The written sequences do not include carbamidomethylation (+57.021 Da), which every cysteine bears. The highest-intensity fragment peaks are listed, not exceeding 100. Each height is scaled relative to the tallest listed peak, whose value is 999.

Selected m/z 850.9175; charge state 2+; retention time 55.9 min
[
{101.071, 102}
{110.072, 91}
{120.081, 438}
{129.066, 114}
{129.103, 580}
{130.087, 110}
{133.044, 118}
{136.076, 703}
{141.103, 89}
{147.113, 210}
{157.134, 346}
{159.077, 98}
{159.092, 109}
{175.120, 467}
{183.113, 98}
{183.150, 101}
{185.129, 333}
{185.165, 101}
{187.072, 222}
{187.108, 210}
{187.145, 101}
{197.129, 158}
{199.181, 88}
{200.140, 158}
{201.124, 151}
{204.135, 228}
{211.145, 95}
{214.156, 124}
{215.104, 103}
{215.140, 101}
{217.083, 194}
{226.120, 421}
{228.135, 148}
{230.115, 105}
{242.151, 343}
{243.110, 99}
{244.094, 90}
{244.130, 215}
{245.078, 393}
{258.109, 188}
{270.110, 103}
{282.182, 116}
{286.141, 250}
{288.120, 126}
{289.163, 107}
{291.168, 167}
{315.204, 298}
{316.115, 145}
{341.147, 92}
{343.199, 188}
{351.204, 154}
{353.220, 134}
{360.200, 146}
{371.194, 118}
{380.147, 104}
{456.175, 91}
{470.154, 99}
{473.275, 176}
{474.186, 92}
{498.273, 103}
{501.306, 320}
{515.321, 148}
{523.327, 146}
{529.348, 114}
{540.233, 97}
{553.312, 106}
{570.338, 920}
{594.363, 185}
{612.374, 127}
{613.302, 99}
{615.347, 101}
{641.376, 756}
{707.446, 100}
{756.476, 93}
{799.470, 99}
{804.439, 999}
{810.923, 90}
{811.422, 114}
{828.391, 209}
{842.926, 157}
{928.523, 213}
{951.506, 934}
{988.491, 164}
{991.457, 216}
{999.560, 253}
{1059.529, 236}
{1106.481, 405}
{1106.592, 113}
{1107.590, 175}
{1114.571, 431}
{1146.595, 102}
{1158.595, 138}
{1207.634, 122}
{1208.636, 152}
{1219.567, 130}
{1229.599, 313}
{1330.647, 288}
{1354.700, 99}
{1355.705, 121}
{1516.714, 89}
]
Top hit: IAGETDYFYAPLANR
ID confidence: 99%
Mods: none
Calculated mass: 1699.8206 Da
Error: -0.1 ppm
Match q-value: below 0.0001
Precursor neutral mass: 1699.820 Da
Residues whose order the peaks leave open: I1-A2, P11-L12
Annotated peaks: 120.081 F immonium; 136.076 Y immonium; 157.134 a2; 175.120 y1; 185.129 b2; 214.156 a3; 242.151 b3; 258.109 int(AGE); 270.110 int(GET-H2O); 282.182 int(APL); 288.120 int(GET); 289.163 y2; 343.199 a4; 353.220 int(APLA); 360.200 y3; 371.194 b4; 380.147 int(TDY); 553.312 y5-NH3; 570.338 y5; 641.376 y6; 804.439 y7; 951.506 y8; 1114.571 y9; 1229.599 y10; 1330.647 y11; 1516.714 y13

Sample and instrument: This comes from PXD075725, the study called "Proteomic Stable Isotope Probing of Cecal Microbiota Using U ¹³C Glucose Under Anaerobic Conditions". Cleaved with trypsin. Fragmentation: HCD; instrument: Orbitrap Fusion Lumos.